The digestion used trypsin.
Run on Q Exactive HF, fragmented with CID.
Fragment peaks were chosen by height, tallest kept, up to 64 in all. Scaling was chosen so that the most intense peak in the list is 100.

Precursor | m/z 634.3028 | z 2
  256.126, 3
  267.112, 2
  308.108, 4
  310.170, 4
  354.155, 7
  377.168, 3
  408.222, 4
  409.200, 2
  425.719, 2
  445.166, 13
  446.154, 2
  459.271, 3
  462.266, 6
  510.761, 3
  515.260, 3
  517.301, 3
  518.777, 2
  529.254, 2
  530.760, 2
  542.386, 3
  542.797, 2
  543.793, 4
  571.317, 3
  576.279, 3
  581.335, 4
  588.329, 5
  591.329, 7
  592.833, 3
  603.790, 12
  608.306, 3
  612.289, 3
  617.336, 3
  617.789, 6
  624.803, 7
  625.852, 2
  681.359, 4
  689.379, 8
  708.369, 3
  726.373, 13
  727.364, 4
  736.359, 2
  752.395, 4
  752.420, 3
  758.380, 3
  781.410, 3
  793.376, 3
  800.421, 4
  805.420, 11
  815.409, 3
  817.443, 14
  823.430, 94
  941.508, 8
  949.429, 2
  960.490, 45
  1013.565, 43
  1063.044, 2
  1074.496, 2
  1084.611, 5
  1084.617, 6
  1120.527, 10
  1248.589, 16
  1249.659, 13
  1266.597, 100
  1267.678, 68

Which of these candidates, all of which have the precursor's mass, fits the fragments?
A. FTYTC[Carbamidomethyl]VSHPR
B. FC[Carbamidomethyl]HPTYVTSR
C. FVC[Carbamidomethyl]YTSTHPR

B; FC[Carbamidomethyl]HPTYVTSR. Number of matched b and y ions: 1 for A, 7 for B and 1 for C.

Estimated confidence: confident
Peak identities: 308.108 = b2, 445.166 = b3, 462.266 = y4, 608.306 = y5-NH3, 708.369 = y6-H2O, 726.373 = y6, 805.420 = y7-H2O, 823.430 = y7, 960.490 = y8, 1120.527 = y9